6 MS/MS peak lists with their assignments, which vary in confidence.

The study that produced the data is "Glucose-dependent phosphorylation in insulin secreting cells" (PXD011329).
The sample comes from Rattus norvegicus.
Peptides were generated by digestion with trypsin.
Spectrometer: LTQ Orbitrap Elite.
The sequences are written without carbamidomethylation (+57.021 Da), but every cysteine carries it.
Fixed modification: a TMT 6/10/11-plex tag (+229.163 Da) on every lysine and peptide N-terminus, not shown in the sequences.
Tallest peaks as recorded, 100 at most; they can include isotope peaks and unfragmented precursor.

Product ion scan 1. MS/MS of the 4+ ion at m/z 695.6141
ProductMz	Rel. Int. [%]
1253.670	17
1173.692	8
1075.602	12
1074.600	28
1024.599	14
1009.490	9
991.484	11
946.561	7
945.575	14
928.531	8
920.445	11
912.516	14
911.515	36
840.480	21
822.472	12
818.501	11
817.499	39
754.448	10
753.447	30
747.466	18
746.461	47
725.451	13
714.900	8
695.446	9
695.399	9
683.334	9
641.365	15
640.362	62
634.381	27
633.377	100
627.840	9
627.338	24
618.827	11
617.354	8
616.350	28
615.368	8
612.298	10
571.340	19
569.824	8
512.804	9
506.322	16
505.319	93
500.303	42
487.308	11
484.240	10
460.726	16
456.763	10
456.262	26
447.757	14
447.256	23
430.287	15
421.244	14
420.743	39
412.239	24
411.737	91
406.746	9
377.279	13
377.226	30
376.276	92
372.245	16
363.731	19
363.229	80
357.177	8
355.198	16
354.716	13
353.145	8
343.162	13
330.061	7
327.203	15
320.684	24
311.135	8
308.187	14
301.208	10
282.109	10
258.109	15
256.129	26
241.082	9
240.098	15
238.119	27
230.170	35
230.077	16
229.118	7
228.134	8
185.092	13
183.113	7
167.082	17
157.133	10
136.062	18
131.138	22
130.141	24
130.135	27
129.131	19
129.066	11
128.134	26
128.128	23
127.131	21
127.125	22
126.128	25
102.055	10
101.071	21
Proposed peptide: AAQAS(ph)LSALNDPSAVEQALQEK
How sure: 99%
Explained intensity: 67%
Protein: Utrophin (Utrn, G3V7L1)
Order taken from the database: S5-A8, L9-D11, P12-V15, E16-Q17
Assigned peaks:
633.38,y3
505.32,y2
376.28,y1
640.36,b5-H3PO4
746.46,y4
500.30,b3
817.50,y5
911.52,b8-H3PO4
230.17,cleaved tag
753.45,b6-H3PO4
1074.60,y7
616.35,y3-NH3
634.38,y3 iso1
130.14,reporter ion
238.12,internal-PSA-H2O
128.13,reporter ion
256.13,internal-PSA
126.13,reporter ion
130.14,reporter ion
128.13,reporter ion
127.13,reporter ion
131.14,reporter ion
101.07,immonium Q
840.48,b7-H3PO4
127.13,reporter ion
571.34,b4
129.13,reporter ion
747.47,y4 iso1
1253.67,b11-H3PO4
167.08,internal-PS-H2O
506.32,y2 iso1
372.25,b2
355.20,internal-PSAV
230.08,internal-ND
258.11,internal-EQ
240.10,internal-EQ-H2O
641.37,b5-H3PO4 iso1
308.19,y3-H2O++
912.52,b8-H3PO4 iso1
1024.60,b9-H3PO4
343.16,internal-LND
377.28,y1 iso1
185.09,internal-PS
1075.60,y7 iso1
991.48,b8-H2O
487.31,y2-H2O
818.50,y5 iso1
920.45,b7-H2O
301.21,b1
612.30,internal-PSAVEQ
102.06,immonium E
484.24,internal-PSAVE
754.45,b6-H3PO4 iso1
1009.49,b8
228.13,internal-LN
617.35,y3-NH3 iso1
615.37,y3-H2O
928.53,y6-NH3
714.90,y11++
357.18,internal-VEQ
229.12,internal-VE

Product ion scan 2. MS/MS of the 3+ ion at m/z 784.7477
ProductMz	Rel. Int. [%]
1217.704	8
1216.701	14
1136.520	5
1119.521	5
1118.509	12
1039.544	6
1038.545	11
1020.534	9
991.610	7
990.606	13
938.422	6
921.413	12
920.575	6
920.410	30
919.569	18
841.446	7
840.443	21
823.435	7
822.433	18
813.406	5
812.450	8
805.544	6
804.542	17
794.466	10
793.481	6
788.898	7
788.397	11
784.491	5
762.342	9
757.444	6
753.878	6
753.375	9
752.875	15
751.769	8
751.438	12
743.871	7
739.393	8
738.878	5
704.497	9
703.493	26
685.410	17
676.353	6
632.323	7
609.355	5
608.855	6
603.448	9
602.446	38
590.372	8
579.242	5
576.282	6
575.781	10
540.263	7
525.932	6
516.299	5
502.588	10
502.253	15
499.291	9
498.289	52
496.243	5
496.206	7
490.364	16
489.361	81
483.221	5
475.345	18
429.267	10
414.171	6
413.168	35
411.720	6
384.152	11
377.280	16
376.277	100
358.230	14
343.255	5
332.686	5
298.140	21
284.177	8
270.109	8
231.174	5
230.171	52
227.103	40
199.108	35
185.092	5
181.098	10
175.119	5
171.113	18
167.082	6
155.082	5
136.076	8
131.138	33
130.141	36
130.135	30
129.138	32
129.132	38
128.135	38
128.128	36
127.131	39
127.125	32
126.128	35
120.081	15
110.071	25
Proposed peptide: QAS(ph)PSGTPTPEADTTLLK
How sure: 90%
Runners-up: QASPS(ph)GTPTPEADTTLLK 5%
The fragments leave the site open.
Explained intensity: 76%
Protein: GTP-binding protein REM 2 (Rem2, Q9WTY2)
Order taken from the database: S3-T7, P8-T9, P10-E11
Assigned peaks, assuming the first:
376.28,y1
489.36,y2
230.17,cleaved tag
498.29,b3-H3PO4
227.10,internal-PE
127.13,reporter ion
129.13,reporter ion
602.45,y3
128.14,reporter ion
130.14,reporter ion
128.13,reporter ion
413.17,internal-PEAD
126.13,reporter ion
199.11,internal-TP
131.14,reporter ion
129.14,reporter ion
127.13,reporter ion
130.14,reporter ion
920.41,b7-H2O
703.49,y4
298.14,internal-PEA
840.44,b7-H3PO4
171.11,internal-TP-CO
919.57,y6
804.54,y5
490.36,y2 iso1
377.28,y1 iso1
358.23,b1
1216.70,y9
990.61,y7
921.41,b7-H2O iso1
1118.51,b9-H2O
1038.55,b9-H3PO4
429.27,b2
181.10,internal-TP-H2O
704.50,y4 iso1
603.45,y3 iso1
499.29,b3-H3PO4 iso1
762.34,b5-H2O
1217.70,y9 iso1
739.39,b6-H3PO4
841.45,b7-H3PO4 iso1
991.61,y7 iso1
805.54,y5 iso1
920.58,y6 iso1
608.86,y9++
1039.54,b9-H3PO4 iso1
938.42,b7
167.08,internal-PS-H2O
414.17,internal-PEAD iso1
1119.52,b9-H2O iso1
231.17,cleaved tag iso1
609.36,y9++ iso1
185.09,internal-PS
579.24,b3-NH3
1136.52,b9
496.24,internal-PTPEA

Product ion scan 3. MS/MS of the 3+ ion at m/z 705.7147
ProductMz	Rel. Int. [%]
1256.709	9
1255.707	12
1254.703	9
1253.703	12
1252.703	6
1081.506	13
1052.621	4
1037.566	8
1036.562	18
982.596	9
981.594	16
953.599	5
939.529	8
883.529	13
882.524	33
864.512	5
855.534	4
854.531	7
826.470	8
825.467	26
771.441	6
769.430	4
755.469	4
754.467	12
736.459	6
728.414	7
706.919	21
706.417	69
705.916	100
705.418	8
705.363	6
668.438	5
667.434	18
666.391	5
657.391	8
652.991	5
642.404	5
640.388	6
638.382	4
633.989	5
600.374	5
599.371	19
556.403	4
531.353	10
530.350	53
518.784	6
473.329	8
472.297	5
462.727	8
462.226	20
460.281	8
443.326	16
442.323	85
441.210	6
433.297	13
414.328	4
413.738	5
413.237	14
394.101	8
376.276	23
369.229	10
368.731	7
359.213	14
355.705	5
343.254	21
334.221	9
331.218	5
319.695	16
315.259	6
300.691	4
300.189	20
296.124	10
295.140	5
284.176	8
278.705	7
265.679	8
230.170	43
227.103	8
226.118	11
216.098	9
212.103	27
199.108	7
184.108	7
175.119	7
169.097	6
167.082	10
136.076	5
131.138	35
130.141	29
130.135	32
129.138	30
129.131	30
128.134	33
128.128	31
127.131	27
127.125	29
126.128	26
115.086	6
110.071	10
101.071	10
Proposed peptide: IVPQSQVPNPES(ph)PGK
How sure: 99%
Explained intensity: 67%
Protein: YEATS domain-containing protein 2 (Yeats2, A6JSC0)
Order taken from the database: P3-Q4, P8-N9, P10-S12
Assigned peaks:
442.32,b2
530.35,y3
230.17,cleaved tag
131.14,reporter ion
128.13,reporter ion
882.52,b6
130.14,reporter ion
128.13,reporter ion
129.14,reporter ion
129.13,reporter ion
130.14,reporter ion
127.13,reporter ion
127.13,reporter ion
212.10,internal-PN
126.13,reporter ion
825.47,y6-H3PO4
376.28,y1
343.25,b1
462.23,y6++
300.19,y4-H3PO4++
599.37,y4-H3PO4
1036.56,y8-H3PO4
667.43,b4
981.59,b7
443.33,b2 iso1
413.24,y6-H3PO4++
883.53,b6 iso1
433.30,y2
754.47,b5
226.12,internal-PQ
101.07,immonium Q
531.35,y3 iso1
216.10,internal-QS
982.60,b7 iso1
265.68,y3++
826.47,y6-H3PO4 iso1
1037.57,y8-H3PO4 iso1
227.10,internal-PE
462.73,y6++ iso1
394.10,internal-PES(ph)
854.53,a6
728.41,y5-H3PO4
199.11,internal-PE-CO
184.11,internal-PN-CO
441.21,internal-PQSQ
736.46,b5-H2O
315.26,a1
518.78,y8-H3PO4++
668.44,b4 iso1
413.74,y6-H3PO4++ iso1
600.37,y4-H3PO4 iso1
953.60,a7
864.51,b6-H2O
300.69,y4-H3PO4++ iso1
855.53,a6 iso1
414.33,a2
755.47,b5 iso1

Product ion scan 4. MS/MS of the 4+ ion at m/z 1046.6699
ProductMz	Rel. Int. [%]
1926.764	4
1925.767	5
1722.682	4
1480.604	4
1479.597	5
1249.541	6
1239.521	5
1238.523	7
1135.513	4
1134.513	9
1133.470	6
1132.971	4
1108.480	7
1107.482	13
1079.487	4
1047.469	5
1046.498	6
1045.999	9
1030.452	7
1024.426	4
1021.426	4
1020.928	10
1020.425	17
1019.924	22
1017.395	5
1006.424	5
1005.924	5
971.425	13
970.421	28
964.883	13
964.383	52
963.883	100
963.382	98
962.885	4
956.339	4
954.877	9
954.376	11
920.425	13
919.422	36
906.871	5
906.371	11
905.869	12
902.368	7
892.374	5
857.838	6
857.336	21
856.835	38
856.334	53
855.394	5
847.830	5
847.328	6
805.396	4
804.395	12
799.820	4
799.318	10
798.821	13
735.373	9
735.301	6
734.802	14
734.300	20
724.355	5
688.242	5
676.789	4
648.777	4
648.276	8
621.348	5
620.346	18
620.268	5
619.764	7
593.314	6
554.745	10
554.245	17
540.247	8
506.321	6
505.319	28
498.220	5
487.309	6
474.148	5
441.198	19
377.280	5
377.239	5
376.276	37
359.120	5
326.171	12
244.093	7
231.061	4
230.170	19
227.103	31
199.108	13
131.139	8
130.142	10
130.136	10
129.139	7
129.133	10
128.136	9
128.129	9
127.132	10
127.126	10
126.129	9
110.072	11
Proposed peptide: FSEMMDHMGGDEDVDLPEVDGADDDSQDS(ph)DDEK
How sure: 99%
Explained intensity: 94%
Order taken from the database: S2-E3, P17-E18, V19-Q27
Assigned peaks:
963.88,b15++ iso1
963.38,b15++
856.33,b13++
964.38,b15++ iso2
856.84,b13++ iso1
376.28,y1
919.42,y6-H3PO4
227.10,internal-PE
970.42,b6
505.32,y2
1019.92,b16++
857.34,b13++ iso2
734.30,b11++
230.17,cleaved tag
441.20,internal-PEVD
620.35,y3
554.25,b7++
1020.43,b16++ iso1
734.80,b11++ iso1
199.11,internal-PE-CO
971.43,b6 iso1
1107.48,b7
920.43,y6-H3PO4 iso1
964.88,b15++ iso3
798.82,b12++
804.40,y5-H3PO4
905.87,b14++
326.17,internal-DLP
906.37,b14++ iso1
110.07,immonium H
954.38,b15-H2O++
799.32,b12++ iso1
130.14,reporter ion
130.14,reporter ion
1020.93,b16++ iso2
127.13,reporter ion
554.75,b7++ iso1
129.13,reporter ion
127.13,reporter ion
954.88,b15-H2O++ iso1
735.37,y4
128.13,reporter ion
128.14,reporter ion
126.13,reporter ion
1134.51,y8-H3PO4
131.14,reporter ion
648.28,b9++
1108.48,b7 iso1
129.14,reporter ion
902.37,y5
244.09,internal-QD
619.76,b8++
1238.52,b8
857.84,b13++ iso3
506.32,y2 iso1
735.30,b11++ iso2
593.31,b3
1133.47,b18++ iso1
847.33,b13-H2O++
1249.54,y9-H3PO4
487.31,y2-H2O
1479.60,y11-H3PO4
855.39,b5
1925.77,b15
906.87,b14++ iso2
724.36,b4
1239.52,b8 iso1
498.22,internal-PEVDG
847.83,b13-H2O++ iso1
1017.40,y6
359.12,internal-GGDE
377.24,b1
620.27,b8++ iso1
377.28,y1 iso1
621.35,y3 iso1
1132.97,b18++
1024.43,y17-H3PO4++
1926.76,b15 iso1
648.78,b9++ iso1
1480.60,y11-H3PO4 iso1
676.79,b10++
799.82,b12++ iso2
1021.43,b16++ iso3
1135.51,y8-H3PO4 iso1
1079.49,a7
231.06,internal-DD
805.40,y5-H3PO4 iso1
1722.68,y14-H3PO4

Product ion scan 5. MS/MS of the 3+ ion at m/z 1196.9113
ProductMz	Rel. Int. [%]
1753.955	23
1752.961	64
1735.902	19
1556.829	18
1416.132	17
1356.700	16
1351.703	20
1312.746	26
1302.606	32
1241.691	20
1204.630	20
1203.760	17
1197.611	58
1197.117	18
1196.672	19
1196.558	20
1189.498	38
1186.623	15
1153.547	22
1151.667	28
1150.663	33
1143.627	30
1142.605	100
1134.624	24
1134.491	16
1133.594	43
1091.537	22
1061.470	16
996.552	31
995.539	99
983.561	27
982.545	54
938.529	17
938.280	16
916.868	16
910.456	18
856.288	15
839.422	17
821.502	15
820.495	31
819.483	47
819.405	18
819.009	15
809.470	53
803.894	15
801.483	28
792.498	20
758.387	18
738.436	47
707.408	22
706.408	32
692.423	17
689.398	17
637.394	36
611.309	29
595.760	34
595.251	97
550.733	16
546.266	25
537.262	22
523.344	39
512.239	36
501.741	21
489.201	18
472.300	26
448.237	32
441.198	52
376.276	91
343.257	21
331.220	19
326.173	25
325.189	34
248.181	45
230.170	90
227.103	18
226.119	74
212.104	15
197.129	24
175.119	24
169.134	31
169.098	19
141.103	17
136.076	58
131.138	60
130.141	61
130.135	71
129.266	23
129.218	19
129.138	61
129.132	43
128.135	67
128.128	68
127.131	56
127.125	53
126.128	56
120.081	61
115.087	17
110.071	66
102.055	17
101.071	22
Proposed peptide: TSSTGS(ph)SSNALFSTQAPVEDAVFGEATNFK
How sure: 25%
Runners-up: TSS(ph)TGSSSNALFSTQAPVEDAVFGEATNFK 20%; TS(ph)STGSSSNALFSTQAPVEDAVFGEATNFK 15%; TSSTGSS(ph)SNALFSTQAPVEDAVFGEATNFK 10%
The fragments leave the site open.
Assigned peaks, assuming the first:
1142.61,y8
995.54,y7
376.28,y1
230.17,cleaved tag
130.14,reporter ion
128.13,reporter ion
128.14,reporter ion
129.14,reporter ion
130.14,reporter ion
120.08,immonium F
131.14,reporter ion
126.13,reporter ion
127.13,reporter ion
127.13,reporter ion
809.47,y5
441.20,internal-PVED
738.44,y4
129.13,reporter ion
523.34,y2
1189.50,b10
512.24,internal-PVEDA
637.39,y3
611.31,internal-PVEDAV
326.17,internal-PVE
101.07,immonium Q
1241.69,y9
331.22,b1
1735.90,y14-NH3
819.41,b7-H3PO4
102.06,immonium E
938.53,y6

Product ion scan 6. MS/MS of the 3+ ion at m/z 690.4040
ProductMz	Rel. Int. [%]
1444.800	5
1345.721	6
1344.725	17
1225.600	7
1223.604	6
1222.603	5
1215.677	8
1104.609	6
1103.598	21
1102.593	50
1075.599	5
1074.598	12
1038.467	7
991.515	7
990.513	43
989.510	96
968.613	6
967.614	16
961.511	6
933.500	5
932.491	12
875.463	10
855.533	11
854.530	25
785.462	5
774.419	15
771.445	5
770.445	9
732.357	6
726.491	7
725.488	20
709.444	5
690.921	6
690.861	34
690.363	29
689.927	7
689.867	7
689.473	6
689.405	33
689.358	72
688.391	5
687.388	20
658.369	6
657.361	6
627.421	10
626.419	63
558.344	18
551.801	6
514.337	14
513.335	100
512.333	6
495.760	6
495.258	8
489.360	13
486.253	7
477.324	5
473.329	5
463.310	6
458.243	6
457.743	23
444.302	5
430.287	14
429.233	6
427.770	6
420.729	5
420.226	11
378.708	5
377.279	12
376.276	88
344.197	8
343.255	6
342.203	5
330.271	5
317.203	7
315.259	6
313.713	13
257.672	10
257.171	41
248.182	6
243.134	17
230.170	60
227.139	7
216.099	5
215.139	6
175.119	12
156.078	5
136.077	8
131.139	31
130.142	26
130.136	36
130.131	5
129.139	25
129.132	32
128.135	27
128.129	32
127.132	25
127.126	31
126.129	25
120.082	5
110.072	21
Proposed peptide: SIQESTGGIIEVLHK
How sure: 99%
Explained intensity: 73%
Protein: Peroxisomal multifunctional enzyme type 2 (Hsd17b4, P97852)
Order taken from the database: none
Assigned peaks:
513.34,y2
989.51,b8
376.28,y1
626.42,y3
230.17,cleaved tag
1102.59,b9
990.51,b8 iso1
257.17,y2++
130.14,reporter ion
128.13,reporter ion
129.13,reporter ion
131.14,reporter ion
127.13,reporter ion
128.14,reporter ion
130.14,reporter ion
854.53,y5
127.13,reporter ion
129.14,reporter ion
126.13,reporter ion
110.07,immonium H
1103.60,b9 iso1
687.39,b4
725.49,y4
558.34,b3
243.13,internal-IE
1344.73,b11
967.61,y6
774.42,b5
430.29,b2
514.34,y2 iso1
313.71,y3++
1074.60,a9
932.49,b7
377.28,y1 iso1
855.53,y5 iso1
627.42,y3 iso1
875.46,b6
257.67,y2++ iso1
1215.68,b10
317.20,b1
991.52,b8 iso2
726.49,y4 iso1
1345.72,b11 iso1
968.61,y6 iso1
215.14,internal-IE-CO
1104.61,b9 iso2
427.77,y5++
961.51,a8
933.50,b7 iso1
342.20,internal-IEV
688.39,b4 iso1
216.10,internal-TGG
1075.60,a9 iso1
130.13,reporter ion